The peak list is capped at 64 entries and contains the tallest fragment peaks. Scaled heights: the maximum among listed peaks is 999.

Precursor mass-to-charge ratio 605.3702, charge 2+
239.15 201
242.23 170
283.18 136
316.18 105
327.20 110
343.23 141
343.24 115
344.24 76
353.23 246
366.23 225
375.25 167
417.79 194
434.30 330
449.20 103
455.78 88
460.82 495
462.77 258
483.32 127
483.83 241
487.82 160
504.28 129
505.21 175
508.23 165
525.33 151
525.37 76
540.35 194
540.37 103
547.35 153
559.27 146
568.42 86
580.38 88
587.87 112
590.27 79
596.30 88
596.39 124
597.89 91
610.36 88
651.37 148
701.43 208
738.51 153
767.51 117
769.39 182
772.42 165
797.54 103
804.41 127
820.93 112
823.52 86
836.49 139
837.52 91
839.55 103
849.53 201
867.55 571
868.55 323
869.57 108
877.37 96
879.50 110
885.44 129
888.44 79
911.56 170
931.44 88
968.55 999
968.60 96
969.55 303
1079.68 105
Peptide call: LKGLPTRTPLN
Reliability: 80%
Other candidates: other - 20%
Ions assigned:
239.15 201 ?
242.23 170 b_2
283.18 136 ?
316.18 105 ?
327.20 110 ?
343.23 141 y_3
343.24 115 ?
344.24 76 ?
353.23 246 ?
366.23 225 ?
375.25 167 ?
417.79 194 ?
434.30 330 b_8^2
449.20 103 ?
455.78 88 ?
460.82 495 ?
462.77 258 ?
483.32 127 ?
483.83 241 ?
487.82 160 ?
504.28 129 ?
505.21 175 ?
508.23 165 ?
525.33 151 ?
525.37 76 ?
540.35 194 ?
540.37 103 ?
547.35 153 ?
559.27 146 ?
568.42 86 ?
580.38 88 ?
587.87 112 ?
590.27 79 ?
596.30 88 ?
596.39 124 parent-H2O^2
597.89 91 ?
610.36 88 b_6
651.37 148 ?
701.43 208 y_6
738.51 153 ?
767.51 117 ?
769.39 182 ?
772.42 165 ?
797.54 103 ?
804.41 127 ?
820.93 112 ?
823.52 86 ?
836.49 139 ?
837.52 91 ?
839.55 103 ?
849.53 201 b_8-H2O
867.55 571 b_8
868.55 323 b_8 isotope
869.57 108 ?
877.37 96 ?
879.50 110 ?
885.44 129 ?
888.44 79 ?
911.56 170 y_8
931.44 88 ?
968.55 999 y_9
968.60 96 ?
969.55 303 ?
1079.68 105 y_10-NH3

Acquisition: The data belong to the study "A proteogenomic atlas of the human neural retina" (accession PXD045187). Species: Homo sapiens. Conditions of this sample: material: neural retina; clinical group: healthy (no visual impairment). The proteins had been digested by chymotrypsin. Run on timsTOF Pro 2. Fragment tolerance: 0.5 m/z.